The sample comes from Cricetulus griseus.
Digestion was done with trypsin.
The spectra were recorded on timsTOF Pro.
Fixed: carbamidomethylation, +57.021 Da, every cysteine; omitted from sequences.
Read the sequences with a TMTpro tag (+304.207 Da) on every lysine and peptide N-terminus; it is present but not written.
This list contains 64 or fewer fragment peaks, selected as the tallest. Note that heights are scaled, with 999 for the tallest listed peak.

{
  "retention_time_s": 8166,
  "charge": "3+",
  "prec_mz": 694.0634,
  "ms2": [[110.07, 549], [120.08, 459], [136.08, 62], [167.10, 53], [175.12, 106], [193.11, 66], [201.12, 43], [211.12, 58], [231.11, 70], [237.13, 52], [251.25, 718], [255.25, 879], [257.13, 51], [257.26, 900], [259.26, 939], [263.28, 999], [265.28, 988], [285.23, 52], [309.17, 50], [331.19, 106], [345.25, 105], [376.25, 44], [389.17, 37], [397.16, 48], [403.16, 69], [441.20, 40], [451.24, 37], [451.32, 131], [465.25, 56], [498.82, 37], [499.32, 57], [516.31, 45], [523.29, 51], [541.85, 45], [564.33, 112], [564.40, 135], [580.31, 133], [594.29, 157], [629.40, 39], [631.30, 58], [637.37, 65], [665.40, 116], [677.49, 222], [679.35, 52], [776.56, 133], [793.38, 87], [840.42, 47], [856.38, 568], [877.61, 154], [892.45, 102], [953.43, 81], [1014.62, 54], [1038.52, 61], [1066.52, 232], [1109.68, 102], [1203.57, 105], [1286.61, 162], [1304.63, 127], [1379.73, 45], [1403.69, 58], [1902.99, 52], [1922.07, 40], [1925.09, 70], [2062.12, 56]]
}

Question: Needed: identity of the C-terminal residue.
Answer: Lysine, symbol K.

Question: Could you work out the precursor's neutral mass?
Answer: The value is 2079.168 Da, the product of (m/z − 1.00728) and 3.

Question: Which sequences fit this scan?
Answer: CEFDPLHTVLLK - firm

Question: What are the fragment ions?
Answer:
- b4, 856.38
- imm. H, 110.07
- imm. F, 120.08
- b6, 1066.52
- y3, 677.49
- b8-H2O, 1286.61
- b2, 594.29
- y5, 877.61
- y2, 564.40
- y4, 776.56
- y1, 451.32
- b8, 1304.63
- b7, 1203.57
- b5, 953.43
- a6, 1038.52
- b9, 1403.69
- y6-NH3^2+, 499.32
- b1, 465.25

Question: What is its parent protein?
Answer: Cordon-bleu protein-like 1 isoform X2 (Cobll1, A0A9J7G7Z8), residues 212 to 223 (shared; other genes: 3).

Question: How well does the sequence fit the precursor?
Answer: m/z (calc) = 694.0634; error = 0.0 ppm.

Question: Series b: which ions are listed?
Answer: b1, b2, b4, b5, b6, b7, b8 and b9.